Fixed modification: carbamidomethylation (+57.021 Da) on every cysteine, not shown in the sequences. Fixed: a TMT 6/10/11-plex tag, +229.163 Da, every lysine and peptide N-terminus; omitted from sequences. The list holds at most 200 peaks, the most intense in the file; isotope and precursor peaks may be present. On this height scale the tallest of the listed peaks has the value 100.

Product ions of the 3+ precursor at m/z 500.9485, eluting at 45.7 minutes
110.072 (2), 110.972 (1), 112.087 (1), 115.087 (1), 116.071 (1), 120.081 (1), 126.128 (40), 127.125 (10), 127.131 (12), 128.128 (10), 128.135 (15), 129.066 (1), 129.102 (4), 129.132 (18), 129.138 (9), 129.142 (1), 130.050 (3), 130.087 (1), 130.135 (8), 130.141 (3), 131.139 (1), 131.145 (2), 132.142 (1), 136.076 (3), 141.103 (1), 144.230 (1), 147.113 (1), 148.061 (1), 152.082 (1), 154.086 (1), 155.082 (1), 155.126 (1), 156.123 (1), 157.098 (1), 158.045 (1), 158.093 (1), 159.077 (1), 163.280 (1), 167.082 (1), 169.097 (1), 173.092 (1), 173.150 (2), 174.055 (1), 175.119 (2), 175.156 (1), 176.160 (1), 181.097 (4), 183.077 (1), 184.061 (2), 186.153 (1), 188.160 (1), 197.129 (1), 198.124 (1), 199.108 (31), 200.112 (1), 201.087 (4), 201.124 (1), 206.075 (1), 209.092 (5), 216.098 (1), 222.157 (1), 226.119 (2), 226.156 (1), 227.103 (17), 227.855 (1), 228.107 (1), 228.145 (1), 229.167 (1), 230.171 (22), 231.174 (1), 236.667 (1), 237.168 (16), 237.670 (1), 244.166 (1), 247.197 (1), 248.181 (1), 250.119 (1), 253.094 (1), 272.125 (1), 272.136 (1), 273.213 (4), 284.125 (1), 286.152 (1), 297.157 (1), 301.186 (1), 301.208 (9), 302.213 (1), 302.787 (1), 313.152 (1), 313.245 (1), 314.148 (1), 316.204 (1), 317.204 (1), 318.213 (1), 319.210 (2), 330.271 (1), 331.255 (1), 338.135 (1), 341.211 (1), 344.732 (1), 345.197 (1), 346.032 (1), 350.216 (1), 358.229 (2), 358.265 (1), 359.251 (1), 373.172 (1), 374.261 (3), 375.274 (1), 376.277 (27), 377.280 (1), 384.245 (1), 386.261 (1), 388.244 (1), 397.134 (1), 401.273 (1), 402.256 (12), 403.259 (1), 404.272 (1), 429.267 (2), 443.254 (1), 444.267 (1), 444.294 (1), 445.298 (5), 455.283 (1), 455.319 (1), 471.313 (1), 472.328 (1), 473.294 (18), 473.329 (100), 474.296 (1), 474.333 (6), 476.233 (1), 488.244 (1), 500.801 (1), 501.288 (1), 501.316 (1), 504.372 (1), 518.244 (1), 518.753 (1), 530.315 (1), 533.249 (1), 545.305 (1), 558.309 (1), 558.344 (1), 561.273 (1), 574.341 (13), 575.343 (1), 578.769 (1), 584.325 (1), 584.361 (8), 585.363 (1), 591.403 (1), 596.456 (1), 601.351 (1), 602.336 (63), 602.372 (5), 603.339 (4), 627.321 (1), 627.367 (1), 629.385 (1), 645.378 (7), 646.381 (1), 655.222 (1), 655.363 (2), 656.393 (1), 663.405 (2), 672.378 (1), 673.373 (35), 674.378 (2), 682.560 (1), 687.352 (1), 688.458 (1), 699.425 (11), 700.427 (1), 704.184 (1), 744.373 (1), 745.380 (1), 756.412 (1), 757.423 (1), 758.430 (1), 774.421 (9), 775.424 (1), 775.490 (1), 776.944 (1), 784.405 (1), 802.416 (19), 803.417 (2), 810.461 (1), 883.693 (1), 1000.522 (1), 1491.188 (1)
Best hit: ATAEAEPEPK (confident, 99%)
Monoisotopic mass: 1499.8237 Da | Mass error: -0.0 ppm | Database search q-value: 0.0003 | Source protein: Recombination repair protein 1 (Rrp1, P27864) | Residues: 106-115 | Order not shown by the fragments: none
Fragment matches:
m/z 126.128: tag reporter
m/z 127.125: tag reporter
m/z 127.131: tag reporter
m/z 128.128: tag reporter
m/z 128.135: tag reporter
m/z 129.132: tag reporter
m/z 129.138: tag reporter
m/z 129.142: tag reporter
m/z 130.135: tag reporter
m/z 130.141: tag reporter
m/z 131.139: tag reporter
m/z 131.145: tag reporter
m/z 132.142: tag reporter isotope
m/z 155.082: int TA-H2O
m/z 173.092: int TA
m/z 183.077: int AE-H2O
m/z 199.108: int EP-CO
m/z 200.112: int EP-CO isotope
m/z 201.087: int AE
m/z 209.092: int EP-H2O
m/z 227.103: int EP
m/z 228.107: int EP isotope
m/z 230.171: tag ion
m/z 231.174: tag ion isotope
m/z 237.168: y2++
m/z 237.670: y2++ isotope
m/z 272.125: int AEA
m/z 273.213: a1+
m/z 301.208: b1+
m/z 302.213: b1+ isotope
m/z 341.211: y4-H2O++
m/z 350.216: y4++
m/z 358.265: y1-H2O+
m/z 359.251: y1-NH3+
m/z 373.172: int TAEA
m/z 374.261: a2+
m/z 376.277: y1+
m/z 377.280: y1+ isotope
m/z 384.245: b2-H2O+
m/z 402.256: b2+
m/z 403.259: b2+ isotope
m/z 445.298: a3+
m/z 455.283: b3-H2O+
m/z 455.319: y2-H2O+
m/z 473.294: b3+
m/z 473.329: y2+
m/z 474.296: b3+ isotope
m/z 474.333: y2+ isotope
m/z 574.341: a4+
m/z 575.343: a4+ isotope
m/z 584.325: b4-H2O+
m/z 584.361: y3-H2O+
m/z 585.363: y3-H2O+ isotope
m/z 602.336: b4+
m/z 602.372: y3+
m/z 603.339: b4+ isotope
m/z 645.378: a5+
m/z 646.381: a5+ isotope
m/z 655.363: b5-H2O+
m/z 673.373: b5+
m/z 674.378: b5+ isotope
m/z 699.425: y4+
m/z 700.427: y4+ isotope
m/z 774.421: a6+
m/z 775.424: a6+ isotope
m/z 784.405: b6-H2O+
m/z 802.416: b6+
m/z 803.417: b6+ isotope
m/z 810.461: y5-H2O+

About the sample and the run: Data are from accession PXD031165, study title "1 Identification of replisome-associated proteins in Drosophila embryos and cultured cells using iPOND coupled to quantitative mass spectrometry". The sample material stems from Drosophila melanogaster. iPOND (isolation of proteins on nascent DNA) coupled to TMT quantitative proteomics was used to identify replication fork-associated proteins in post-MZT Drosophila embryos and cultured S2 cells. EdU pulse-labelled samples were compared with thymidine chase controls across biological replicates multiplexed in one TMT experiment per system. Proteins were subjected to digestion with trypsin. MS/MS fragmentation: HCD.